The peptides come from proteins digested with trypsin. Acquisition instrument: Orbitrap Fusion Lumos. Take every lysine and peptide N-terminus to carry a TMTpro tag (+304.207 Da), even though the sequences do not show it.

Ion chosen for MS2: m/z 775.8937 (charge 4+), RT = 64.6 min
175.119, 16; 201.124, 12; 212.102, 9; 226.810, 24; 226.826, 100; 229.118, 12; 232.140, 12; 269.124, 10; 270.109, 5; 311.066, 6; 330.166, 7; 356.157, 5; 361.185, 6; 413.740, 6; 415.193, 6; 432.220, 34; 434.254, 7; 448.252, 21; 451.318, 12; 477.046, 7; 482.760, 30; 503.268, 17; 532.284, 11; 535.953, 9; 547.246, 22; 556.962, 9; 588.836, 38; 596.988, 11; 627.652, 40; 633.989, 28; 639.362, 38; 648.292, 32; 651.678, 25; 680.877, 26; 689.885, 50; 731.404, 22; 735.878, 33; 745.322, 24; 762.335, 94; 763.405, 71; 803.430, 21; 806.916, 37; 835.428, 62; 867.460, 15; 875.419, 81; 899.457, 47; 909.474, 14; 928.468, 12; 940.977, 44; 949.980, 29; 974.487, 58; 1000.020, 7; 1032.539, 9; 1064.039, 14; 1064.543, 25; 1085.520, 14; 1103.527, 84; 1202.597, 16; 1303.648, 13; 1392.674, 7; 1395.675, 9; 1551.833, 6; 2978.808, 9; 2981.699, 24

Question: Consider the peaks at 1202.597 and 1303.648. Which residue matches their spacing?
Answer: The spacing of 101.051 matches threonine (T), whose residue mass is 101.048.

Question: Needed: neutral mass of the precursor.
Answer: 3099.546 Da, found by subtracting 1.00728 from the m/z and multiplying the difference by 4.

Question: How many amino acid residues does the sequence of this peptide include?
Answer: Its length is 26 residues.

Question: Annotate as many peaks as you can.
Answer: 175.12 y1, 201.12 internal TV, 229.12 internal VE, 232.14 y2, 270.11 internal PGD, 330.17 internal TVE, 361.19 y3, 415.19 y4-NH3, 432.22 y4, 482.76 b6^2, 547.25 y5, 588.84 b8^2, 639.36 b9^2, 648.29 y6, 680.88 b10-H2O^2, 689.89 b10^2, 762.34 y7, 763.41 b11^2, 806.92 b12^2, 835.43 b13^2, 875.42 y8, 899.46 b14^2, 940.98 b15-H2O^2, 949.98 b15^2, 974.49 y9, 1064.04 b17^2, 1064.54 b17^2 isotope, 1085.52 y10-H2O, 1103.53 y10, 1202.60 y11, 1303.65 y12

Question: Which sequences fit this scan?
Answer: AYRPGDVLTTM(+15.99)SGQTVEVLNTDAEGR
How sure: high